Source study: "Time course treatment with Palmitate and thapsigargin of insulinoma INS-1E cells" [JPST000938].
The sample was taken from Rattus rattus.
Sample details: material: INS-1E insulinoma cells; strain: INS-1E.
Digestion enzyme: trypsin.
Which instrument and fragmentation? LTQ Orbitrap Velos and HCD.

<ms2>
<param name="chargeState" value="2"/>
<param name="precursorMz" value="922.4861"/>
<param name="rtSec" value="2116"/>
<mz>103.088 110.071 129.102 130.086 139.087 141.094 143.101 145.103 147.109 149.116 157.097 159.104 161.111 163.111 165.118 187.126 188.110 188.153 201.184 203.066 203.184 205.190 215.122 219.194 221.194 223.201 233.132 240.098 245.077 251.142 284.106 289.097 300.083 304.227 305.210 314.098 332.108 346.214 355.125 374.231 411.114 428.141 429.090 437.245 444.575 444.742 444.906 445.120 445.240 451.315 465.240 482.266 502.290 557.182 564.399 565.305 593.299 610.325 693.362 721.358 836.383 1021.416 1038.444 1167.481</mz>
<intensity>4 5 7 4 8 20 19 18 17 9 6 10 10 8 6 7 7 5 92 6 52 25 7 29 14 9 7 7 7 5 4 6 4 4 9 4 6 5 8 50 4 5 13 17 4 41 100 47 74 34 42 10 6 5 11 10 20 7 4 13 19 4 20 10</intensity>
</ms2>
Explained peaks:
* 451.315 = y1
* 564.399 = y2
* 465.240 = b1
* 593.299 = b2
* 721.358 = b3
* 836.383 = b4
* 1038.444 = b6
* 1167.481 = b7
* 1021.416 = b6-NH3
* 437.245 = a1
* 565.305 = a2
* 693.362 = a3
* 305.210 = whole tag
Candidate: [iTRAQ8plex]-C[Carbamidomethyl]QQDSDELLK[iTRAQ8plex], high
PTMs: an iTRAQ 8-plex tag on the N-terminus, carbamidomethylation on C1 and an iTRAQ 8-plex tag on K10 | Formula: C63[13C]14H130N20[15N]2O27S | Intensity explained: 20% | Cleavages seen: 8 of 9 | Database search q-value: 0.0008 | Protein: Ubiquitin-like modifier activating enzyme 6 (Uba6, A0ABK0LTY5) | Observed mass: 1842.958 Da | Order taken from the database: S5-D6